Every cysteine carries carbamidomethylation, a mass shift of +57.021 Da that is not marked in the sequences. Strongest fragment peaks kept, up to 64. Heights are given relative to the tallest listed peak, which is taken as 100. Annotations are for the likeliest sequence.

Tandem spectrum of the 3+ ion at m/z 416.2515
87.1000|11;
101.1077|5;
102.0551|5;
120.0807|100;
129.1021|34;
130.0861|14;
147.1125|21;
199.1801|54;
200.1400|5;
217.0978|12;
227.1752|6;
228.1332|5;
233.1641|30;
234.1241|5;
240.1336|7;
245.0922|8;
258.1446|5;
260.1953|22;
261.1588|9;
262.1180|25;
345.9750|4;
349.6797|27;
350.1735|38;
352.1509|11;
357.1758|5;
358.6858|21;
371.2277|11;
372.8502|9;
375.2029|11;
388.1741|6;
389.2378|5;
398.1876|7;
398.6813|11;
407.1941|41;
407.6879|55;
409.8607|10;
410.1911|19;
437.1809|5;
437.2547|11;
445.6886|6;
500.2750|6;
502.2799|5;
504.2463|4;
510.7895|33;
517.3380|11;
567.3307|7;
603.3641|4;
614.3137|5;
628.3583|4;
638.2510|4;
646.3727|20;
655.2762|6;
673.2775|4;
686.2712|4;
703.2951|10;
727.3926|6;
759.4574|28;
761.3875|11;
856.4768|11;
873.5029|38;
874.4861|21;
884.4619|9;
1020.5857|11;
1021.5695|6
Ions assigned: 147.1125 = y1 +K; 260.1953 = y2 +L; 389.2378 = y3 +E; 517.3380 = y4 +K; 646.3727 = y5 +E; 759.4574 = y6 +L; 873.5029 = y7 +N; 437.2547 = y7^2+; 510.7895 = y8^2+ +F; 567.3307 = y9^2+ +I; 227.1752 = b2 +II; 129.1021 = y1-18; 130.0861 = y1-17; 371.2277 = y3-18; 628.3583 = y5-18; 856.4768 = y7-17; 502.2799 = y8-17^2+; 199.1801 = a2; 200.1400 = NL-28 internal; 228.1332 = NL internal; 233.1641 = IF-28 internal; 234.1241 = FN-28 internal; 240.1336 = EK-18 internal; 258.1446 = EK internal; 261.1588 = IF internal; 262.1180 = FN internal; 357.1758 = NLE internal; 375.2029 = IFN internal; 504.2463 = FNLE internal; 101.1077 = immonium K; 102.0551 = immonium E; 120.0807 = immonium F
Putative peptide: IIFNLEKELK
Estimated confidence: 0.99
Mods: none
Error: -0.5 ppm
Share of listed intensity explained: 58%
Bonds covered: 9 of 9
Species: Bacillus atrophaeus
Observed mass: 1245.733 Da

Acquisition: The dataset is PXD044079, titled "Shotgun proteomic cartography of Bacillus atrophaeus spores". Organism of origin: Bacillus atrophaeus ATCC 9372. The sample: strain: ATCC 9372; material: spores; extract: SDS-PAGE single band, trypsin digest. The proteins had been digested by trypsin. MS instrument: Q Exactive HF.